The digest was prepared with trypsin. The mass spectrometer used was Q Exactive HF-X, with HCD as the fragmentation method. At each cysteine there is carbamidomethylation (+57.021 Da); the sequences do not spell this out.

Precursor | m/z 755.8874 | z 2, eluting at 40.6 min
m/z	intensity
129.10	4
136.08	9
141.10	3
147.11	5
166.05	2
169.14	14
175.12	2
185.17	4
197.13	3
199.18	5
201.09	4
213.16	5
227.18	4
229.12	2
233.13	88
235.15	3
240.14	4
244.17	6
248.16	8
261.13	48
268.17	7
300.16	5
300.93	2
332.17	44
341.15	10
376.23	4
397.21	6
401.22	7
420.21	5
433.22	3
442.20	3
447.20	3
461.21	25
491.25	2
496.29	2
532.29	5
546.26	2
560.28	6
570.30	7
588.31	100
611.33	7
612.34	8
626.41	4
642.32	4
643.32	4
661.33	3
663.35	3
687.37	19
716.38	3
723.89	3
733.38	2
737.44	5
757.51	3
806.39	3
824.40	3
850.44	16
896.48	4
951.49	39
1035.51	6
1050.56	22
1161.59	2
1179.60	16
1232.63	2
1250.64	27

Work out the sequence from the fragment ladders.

The 2+ precursor at m/z 755.8874 corresponds to a neutral mass of 1509.760 Da.

y series from the C-terminal end, starting value H2O + H+ (19.018):
y1 147.11: +128.09 = K
y2 248.16: +101.05 = T
y4 420.21: +172.05 = a gap that could be D + G
y5 491.25: +71.04 = A
y6 588.31: +97.06 = P
y7 687.37: +99.06 = V
y8 850.44: +163.07 = Y
y9 951.49: +101.05 = T
y10 1050.56: +99.07 = V
y11 1179.60: +129.04 = E
y12 1250.64: +71.04 = A
Subtracting the last y ion from MH+: 260.13 = a gap that could be L/I + M(+15.99), or P + Y

The b ions, taken from the N-terminus, build up from a proton (1.007):
b2 261.13: +260.12 = a gap that could be L/I + M(+15.99), or P + Y
b3 332.17: +71.04 = A
b4 461.21: +129.04 = E
b5 560.28: +99.07 = V
b6 661.33: +101.05 = T
b7 824.40: +163.07 = Y

Together the steps give (260.12 Da)AEVTYVPA(172.05 Da)TK, with each open stretch written as its mass.

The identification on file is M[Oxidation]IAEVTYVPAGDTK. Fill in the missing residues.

The gap of 260.12 is M[Oxidation]I, calculated 260.119.
The gap of 172.05 is GD, calculated 172.048.
Calculated mass 1509.738 Da; observed 1509.760 Da.

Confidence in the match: 99%
Labelled peaks: 588.31 [y6], 233.13 [a2], 261.13 [b2], 332.17 [b3], 951.49 [y9], 1250.64 [y12], 461.21 [b4], 1050.56 [y10], 687.37 [y7], 1179.60 [y11], 850.44 [y8], 341.15 [internal-PAGD], 136.08 [imm(Y)], 248.16 [y2], 570.30 [y6-18], 268.17 [b3-64], 397.21 [b4-64], 560.28 [b5], 420.21 [y4], 532.29 [a5], 147.11 [y1], 300.16 [internal-AEV], 129.10 [y1-18], 643.32 [b6-18], 201.09 [internal-AE], 442.20 [internal-PAGDT], 197.13 [b2-64], 723.89 [parent-64^2], 433.22 [a4], 806.39 [b7-18], 824.40 [b7], 661.33 [b6], 491.25 [y5], 1161.59 [y11-18], 229.12 [internal-EV], 1232.63 [y12-18]